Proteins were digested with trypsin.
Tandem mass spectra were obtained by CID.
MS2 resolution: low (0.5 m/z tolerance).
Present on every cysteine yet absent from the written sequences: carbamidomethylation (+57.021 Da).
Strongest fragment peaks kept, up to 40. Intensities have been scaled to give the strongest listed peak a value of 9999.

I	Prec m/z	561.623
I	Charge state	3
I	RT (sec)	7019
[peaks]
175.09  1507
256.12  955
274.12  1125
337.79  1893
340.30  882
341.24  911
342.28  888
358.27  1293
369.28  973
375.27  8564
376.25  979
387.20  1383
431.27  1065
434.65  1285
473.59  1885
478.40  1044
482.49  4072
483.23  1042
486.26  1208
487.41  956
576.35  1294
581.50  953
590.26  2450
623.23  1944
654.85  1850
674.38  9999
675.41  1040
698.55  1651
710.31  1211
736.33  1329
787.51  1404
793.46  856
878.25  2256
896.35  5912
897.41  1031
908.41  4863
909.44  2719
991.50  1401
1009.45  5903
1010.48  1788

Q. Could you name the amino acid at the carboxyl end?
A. Arginine (R).

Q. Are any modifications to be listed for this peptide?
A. No.

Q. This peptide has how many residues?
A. A total of 14 residues.

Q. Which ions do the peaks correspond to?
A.
* 175.09 = y1
* 337.79 = y6^2+
* 375.27 = y3
* 376.25 = y3 isotope
* 478.40 = y8-H2O^2+
* 486.26 = y4-H2O
* 581.50 = b10-H2O^2+
* 590.26 = b10^2+
* 623.23 = b5
* 654.85 = b11^2+
* 674.38 = y6
* 675.41 = y6 isotope
* 698.55 = b12^2+
* 710.31 = b6
* 787.51 = y7
* 896.35 = b7
* 897.41 = b7 isotope
* 991.50 = b8-H2O
* 1009.45 = b8
* 1010.48 = b8 isotope

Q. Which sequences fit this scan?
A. EHENISWILGESLR (99%)